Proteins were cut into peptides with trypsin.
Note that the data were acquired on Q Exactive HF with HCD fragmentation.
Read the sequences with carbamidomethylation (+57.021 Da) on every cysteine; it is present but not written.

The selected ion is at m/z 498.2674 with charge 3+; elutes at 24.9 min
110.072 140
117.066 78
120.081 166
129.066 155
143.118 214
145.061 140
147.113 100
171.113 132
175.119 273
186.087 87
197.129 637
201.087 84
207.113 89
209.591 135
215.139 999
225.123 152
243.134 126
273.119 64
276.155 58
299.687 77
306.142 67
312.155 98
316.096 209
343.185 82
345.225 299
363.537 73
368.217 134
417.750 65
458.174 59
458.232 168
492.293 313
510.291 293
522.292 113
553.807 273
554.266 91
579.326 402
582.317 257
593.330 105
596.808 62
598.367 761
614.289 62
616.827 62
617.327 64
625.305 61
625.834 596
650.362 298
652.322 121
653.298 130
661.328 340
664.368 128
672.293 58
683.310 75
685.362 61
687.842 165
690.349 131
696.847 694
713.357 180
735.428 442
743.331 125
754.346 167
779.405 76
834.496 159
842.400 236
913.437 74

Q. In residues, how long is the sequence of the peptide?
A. Length: 14 residues.

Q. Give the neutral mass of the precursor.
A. Take the m/z, subtract 1.00728, multiply what remains by 3, and you get 1491.780 Da.

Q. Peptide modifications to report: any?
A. No, none.

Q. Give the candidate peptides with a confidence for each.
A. EISGSGQVHPNVLR
Match confidence: confident, 99%
Other contenders: none

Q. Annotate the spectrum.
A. [(110.072, "H immonium"), (117.066, "int(SG-CO)"), (145.061, "int(SG)"), (175.119, "y(1)+"), (186.087, "int(GQ)"), (215.139, "a(2)+"), (225.123, "b(2)-H2O+"), (243.134, "b(2)+"), (273.119, "int(SGQ)"), (299.687, "y(5)++"), (312.155, "b(3)-H2O+"), (368.217, "y(6)++"), (417.750, "y(7)++"), (510.291, "y(9)++"), (553.807, "y(10)++"), (582.317, "y(11)++"), (598.367, "y(5)+"), (616.827, "y(12)-H2O++"), (617.327, "y(12)-H2O++ isotope"), (625.834, "y(12)++"), (735.428, "y(6)+"), (834.496, "y(7)+")]